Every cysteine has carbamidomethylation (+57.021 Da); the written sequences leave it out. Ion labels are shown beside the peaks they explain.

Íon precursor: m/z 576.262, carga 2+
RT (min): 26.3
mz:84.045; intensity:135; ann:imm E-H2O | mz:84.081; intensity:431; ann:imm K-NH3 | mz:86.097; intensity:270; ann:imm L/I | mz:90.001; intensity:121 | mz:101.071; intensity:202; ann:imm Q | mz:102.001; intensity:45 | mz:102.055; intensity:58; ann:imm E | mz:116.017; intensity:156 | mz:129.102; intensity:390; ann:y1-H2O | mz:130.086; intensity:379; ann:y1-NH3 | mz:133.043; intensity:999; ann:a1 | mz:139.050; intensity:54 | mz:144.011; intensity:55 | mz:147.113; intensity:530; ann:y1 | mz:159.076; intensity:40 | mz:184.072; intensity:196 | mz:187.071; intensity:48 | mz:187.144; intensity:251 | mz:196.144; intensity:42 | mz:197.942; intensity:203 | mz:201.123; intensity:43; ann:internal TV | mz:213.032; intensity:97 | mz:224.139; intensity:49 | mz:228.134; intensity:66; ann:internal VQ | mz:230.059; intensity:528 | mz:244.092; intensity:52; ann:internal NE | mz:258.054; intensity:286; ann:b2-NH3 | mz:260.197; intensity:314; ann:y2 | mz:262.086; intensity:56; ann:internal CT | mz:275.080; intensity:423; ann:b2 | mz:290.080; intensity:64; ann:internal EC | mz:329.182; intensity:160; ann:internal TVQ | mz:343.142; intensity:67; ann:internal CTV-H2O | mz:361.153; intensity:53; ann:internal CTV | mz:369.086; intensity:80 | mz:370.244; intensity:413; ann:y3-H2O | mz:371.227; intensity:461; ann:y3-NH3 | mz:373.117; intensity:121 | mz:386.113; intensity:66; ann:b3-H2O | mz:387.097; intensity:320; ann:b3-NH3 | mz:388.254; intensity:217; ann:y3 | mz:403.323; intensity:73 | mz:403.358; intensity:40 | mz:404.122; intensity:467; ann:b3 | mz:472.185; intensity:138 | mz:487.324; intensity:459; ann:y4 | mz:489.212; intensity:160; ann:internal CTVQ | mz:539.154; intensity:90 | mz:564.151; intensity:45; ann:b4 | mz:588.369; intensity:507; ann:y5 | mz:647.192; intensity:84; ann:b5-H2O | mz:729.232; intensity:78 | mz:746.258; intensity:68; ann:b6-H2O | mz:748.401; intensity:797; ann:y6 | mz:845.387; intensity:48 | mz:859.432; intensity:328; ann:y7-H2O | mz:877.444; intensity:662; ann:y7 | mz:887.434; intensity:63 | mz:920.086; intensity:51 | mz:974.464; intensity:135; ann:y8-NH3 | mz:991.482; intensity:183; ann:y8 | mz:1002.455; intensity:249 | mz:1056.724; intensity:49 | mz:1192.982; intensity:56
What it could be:
* CNECTVQIK, almost certain, 99%
Calculated mass: 1150.5111 Da | Share of listed intensity explained: 77% | Bonds covered: 8 of 8 | Neutral mass: 1150.509 Da

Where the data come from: The origin of the sample is Schistosoma mansoni. Recorded for this sample: material: esophageal fragment of adult worm; time: adult, 45 days after mouse infection. Enzyme: trypsin. Data acquired on Q Exactive HF.